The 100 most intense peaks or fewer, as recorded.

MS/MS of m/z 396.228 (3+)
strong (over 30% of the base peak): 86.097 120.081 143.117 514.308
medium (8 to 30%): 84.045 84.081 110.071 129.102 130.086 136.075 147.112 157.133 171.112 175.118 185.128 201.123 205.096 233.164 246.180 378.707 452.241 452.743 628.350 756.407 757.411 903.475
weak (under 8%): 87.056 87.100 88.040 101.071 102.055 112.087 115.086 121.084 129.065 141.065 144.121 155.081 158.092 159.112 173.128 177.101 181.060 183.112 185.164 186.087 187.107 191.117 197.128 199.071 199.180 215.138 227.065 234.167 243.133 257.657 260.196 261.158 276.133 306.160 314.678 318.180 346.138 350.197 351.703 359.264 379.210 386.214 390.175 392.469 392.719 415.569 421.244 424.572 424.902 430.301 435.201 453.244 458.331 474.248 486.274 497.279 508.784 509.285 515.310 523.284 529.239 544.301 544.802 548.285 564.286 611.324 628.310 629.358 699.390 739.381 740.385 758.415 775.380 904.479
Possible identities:
1. VALFGANPNRK (confidence 0.99)
Modifications: none | Molecular formula: C53H87N17O14 | Calculated monoisotopic mass: 1185.6618 Da | Explained intensity: 75% | Backbone bonds with an ion: 8 of 10 | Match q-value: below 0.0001 | Taxon: Sparus aurata | Stretches of unproven order: P8-R10
Assignments: immonium K-NH3 at 84.08, immonium L/I at 86.10, immonium N at 87.06, immonium L/I 13C at 87.10, GA-CO internal at 101.07, immonium R-NH3 at 112.09, immonium F at 120.08, immonium F 13C at 121.08, GA internal at 129.07, y1-H2O at 129.10, y1-NH3 at 130.09, a2 at 143.12, a2 13C at 144.12, y1 at 147.11, AL-CO internal at 157.13, AN-CO internal at 158.09, b2 at 171.11, FG-CO internal at 177.10, AL internal at 185.13, AN internal at 186.09, FG internal at 205.10, LF-CO internal at 233.16, LF-CO internal 13C at 234.17, y4²⁺ at 257.66, LF internal at 261.16, FGA internal at 276.13, y5²⁺ at 314.68, LFG internal at 318.18, y6²⁺ at 350.20, y7²⁺ at 378.71, y7²⁺ 13C at 379.21, FGAN internal at 390.18, y8²⁺ at 452.24, y8²⁺ 13C at 452.74, y8²⁺ 13C2 at 453.24, y4-NH3 at 497.28, y9²⁺ at 508.78, y9²⁺ 13C at 509.29, y4 at 514.31, y4 13C at 515.31, y10²⁺ at 544.30, y10²⁺ 13C at 544.80, y5-NH3 at 611.32, y5 at 628.35, y5 13C at 629.36, y6 at 699.39, y7-NH3 at 739.38, y7-NH3 13C at 740.39, y7 at 756.41, y7 13C at 757.41, y7 13C2 at 758.42, y8 at 903.48, y8 13C at 904.48

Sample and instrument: This sample is of Sparus aurata origin. The sample: material: skin mucus; treatment: hypoxia. The peptides come from proteins digested with trypsin. Run on Q Exactive.